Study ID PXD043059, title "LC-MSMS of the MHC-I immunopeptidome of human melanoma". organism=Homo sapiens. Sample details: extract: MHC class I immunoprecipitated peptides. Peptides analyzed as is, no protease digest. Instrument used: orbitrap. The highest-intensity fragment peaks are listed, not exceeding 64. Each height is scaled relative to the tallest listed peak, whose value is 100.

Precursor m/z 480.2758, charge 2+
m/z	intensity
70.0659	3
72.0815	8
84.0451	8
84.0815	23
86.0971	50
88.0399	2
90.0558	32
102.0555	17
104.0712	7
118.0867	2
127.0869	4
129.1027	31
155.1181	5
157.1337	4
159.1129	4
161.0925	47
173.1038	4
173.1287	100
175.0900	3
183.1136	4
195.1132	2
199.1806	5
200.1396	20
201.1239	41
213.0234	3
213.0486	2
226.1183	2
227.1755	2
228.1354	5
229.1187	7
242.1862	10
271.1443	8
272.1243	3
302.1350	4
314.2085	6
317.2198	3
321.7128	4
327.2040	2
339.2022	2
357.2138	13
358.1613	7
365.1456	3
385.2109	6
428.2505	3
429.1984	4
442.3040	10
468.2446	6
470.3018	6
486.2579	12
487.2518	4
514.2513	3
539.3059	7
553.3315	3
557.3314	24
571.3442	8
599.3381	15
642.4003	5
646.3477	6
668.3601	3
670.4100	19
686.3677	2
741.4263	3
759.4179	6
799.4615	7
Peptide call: SLLKDIEAA (98%)
Calculated monoisotopic mass: 958.5335 Da | Precursor error: +3.7 ppm | Intensity explained: 71% | Taxon: Homo sapiens | Observed mass: 958.537 Da
Matched peaks: 90.06 y1, 161.09 y2, 646.35 y6, 759.42 y7, 201.12 b2, 314.21 b3, 442.30 b4, 557.33 b5, 670.41 b6, 799.46 b7, 272.12 y3-H2O, 385.21 y4-H2O, 741.43 y7-H2O, 428.25 y8-NH3²⁺, 183.11 b2-H2O, 173.13 a2, 199.18 int LL-CO, 227.18 int LL, 229.12 int DI, 242.19 int LK, 357.21 int LKD, 358.16 int DIE, 429.20 int DIEA, 470.30 int LLKD, 486.26 int KDIE, 84.05 Imm-E-H2O, 84.08 Imm-K-NH3, 86.10 Imm-L/I, 88.04 Imm-D, 102.06 Imm-E